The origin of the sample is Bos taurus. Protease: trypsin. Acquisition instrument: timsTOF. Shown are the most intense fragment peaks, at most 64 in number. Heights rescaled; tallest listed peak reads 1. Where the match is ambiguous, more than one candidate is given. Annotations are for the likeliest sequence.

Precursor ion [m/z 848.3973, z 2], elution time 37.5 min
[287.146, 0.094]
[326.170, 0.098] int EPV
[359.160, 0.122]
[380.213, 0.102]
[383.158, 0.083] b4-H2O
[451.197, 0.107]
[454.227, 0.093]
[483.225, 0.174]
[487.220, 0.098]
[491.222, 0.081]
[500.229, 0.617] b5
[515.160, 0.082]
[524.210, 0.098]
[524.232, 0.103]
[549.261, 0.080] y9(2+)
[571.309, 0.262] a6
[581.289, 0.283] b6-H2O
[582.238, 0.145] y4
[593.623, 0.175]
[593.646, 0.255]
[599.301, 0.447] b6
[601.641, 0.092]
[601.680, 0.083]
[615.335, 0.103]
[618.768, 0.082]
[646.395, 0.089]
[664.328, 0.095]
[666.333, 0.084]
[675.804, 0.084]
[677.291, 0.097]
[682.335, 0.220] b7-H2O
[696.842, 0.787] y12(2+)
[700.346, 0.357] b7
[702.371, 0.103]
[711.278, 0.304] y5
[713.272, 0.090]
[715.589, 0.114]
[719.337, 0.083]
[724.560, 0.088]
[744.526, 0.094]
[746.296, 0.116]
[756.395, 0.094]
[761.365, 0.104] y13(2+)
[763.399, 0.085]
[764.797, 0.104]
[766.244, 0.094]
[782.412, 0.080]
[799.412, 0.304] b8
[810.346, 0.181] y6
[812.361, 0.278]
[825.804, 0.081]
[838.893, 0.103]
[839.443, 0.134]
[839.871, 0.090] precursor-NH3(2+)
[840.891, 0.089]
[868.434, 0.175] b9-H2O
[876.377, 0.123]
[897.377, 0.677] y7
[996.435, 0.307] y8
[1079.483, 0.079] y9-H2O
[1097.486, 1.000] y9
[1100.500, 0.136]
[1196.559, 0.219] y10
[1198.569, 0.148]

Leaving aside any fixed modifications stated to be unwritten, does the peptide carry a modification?
Yes, carbamidomethylation on C12 and oxidation on M14.

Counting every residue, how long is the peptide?
A total of 15 residues.

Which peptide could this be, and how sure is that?
SSEPVVTVSVEC(cam)QM(ox)K
Confidence: almost certain

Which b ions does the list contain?
b5, b6, b7 and b8.

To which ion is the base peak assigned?
Ion: y9. m/z: 1097.486. Corresponds to the last 9 residues (TVSVECQMK), charge 1+.